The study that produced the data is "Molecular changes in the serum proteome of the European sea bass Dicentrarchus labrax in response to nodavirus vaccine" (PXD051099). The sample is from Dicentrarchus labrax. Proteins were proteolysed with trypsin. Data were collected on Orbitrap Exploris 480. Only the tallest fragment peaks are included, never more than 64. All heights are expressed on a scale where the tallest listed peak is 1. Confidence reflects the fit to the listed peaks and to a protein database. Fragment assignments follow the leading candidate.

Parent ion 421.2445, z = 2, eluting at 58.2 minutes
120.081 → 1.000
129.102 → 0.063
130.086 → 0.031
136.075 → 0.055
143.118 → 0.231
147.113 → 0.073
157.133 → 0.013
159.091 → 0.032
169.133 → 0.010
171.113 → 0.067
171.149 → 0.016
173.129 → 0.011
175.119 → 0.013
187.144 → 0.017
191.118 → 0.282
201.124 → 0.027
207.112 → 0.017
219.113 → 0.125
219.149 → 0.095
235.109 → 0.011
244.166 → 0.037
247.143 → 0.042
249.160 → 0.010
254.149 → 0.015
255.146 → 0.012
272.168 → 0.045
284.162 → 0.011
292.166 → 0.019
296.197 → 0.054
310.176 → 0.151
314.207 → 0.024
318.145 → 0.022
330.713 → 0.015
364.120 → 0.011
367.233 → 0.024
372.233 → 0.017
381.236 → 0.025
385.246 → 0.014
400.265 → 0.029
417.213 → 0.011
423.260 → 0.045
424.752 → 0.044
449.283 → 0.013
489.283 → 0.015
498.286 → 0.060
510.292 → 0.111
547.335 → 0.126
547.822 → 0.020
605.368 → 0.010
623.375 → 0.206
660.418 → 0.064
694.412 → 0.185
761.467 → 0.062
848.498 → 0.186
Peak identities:
120.081 → immonium F
129.102 → y1-H2O
130.086 → y1-NH3
136.075 → immonium Y
147.113 → y1
173.129 → int(LS-CO)
191.118 → a2
201.124 → int(LS)
219.113 → b2
292.166 → y2-H2O
296.197 → int(LSL-H2O)
310.176 → y2
314.207 → int(LSL)
385.246 → int(ALSL)
423.260 → y3
510.292 → y4
605.368 → y5-H2O
623.375 → y5
694.412 → y6
Candidates, best first:
1. FALSLYK [secure, 99%]
PTMs: none | Formula: C42H64N8O10 | Matched intensity: 63% | Bonds covered: 6 of 6 | Source protein: Antithrombin-III (serpinc1, A0A8P4GC31)